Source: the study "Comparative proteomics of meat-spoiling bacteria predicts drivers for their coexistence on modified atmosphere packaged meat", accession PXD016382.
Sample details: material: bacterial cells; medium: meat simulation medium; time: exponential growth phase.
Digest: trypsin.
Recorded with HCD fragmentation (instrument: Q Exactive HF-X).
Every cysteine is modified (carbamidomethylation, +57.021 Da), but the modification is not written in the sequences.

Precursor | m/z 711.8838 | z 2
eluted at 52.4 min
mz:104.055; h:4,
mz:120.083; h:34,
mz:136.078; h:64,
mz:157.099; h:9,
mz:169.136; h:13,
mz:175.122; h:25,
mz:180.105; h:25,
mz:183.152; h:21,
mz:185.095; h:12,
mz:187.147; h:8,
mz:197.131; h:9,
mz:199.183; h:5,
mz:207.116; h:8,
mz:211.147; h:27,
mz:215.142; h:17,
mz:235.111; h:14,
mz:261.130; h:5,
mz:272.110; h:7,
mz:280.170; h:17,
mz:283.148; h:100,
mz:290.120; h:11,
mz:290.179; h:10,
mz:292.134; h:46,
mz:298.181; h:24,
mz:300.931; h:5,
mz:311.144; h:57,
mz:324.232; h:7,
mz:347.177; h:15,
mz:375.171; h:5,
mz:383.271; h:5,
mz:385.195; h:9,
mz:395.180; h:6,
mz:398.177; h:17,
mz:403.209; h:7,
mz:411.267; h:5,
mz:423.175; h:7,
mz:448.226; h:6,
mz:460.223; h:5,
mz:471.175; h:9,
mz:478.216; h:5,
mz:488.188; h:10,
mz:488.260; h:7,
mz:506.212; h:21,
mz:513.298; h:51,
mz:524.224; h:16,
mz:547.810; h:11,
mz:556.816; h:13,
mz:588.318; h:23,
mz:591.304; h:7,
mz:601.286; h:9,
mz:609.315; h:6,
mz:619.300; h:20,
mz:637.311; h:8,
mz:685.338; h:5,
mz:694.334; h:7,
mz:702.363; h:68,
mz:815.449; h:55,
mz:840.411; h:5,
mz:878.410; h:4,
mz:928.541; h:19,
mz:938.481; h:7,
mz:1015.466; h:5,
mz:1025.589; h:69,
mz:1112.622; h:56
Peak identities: 283.148: a2; 1025.589: y9; 702.363: y6; 136.078: Y immonium; 311.144: b2; 1112.622: y10; 815.449: y7; 513.298: y9^2; 120.083: F immonium; 211.147: int PL; 175.122: y1; 298.181: int SPL; 588.318: y5; 183.152: int PL-CO; 928.541: y8; 398.177: b3; 280.170: int SPL-H2O; 235.111: int FS; 556.816: y10^2; 185.095: int SP; 547.810: y10-H2O^2; 157.099: int SP-CO; 207.116: int FS-CO; 324.232: int PLI; 411.267: int SPLI; 685.338: y6-NH3
Potential peptides:
- YFSPLINGQLDR | confident
Molecular formula: C65H99N17O19; Calculated mass: 1421.7303 Da; Bonds covered: 7 of 11; Species: Brochothrix thermosphacta; Neutral mass: 1421.753 Da; Order taken from the database: Y1-F2, G8-D11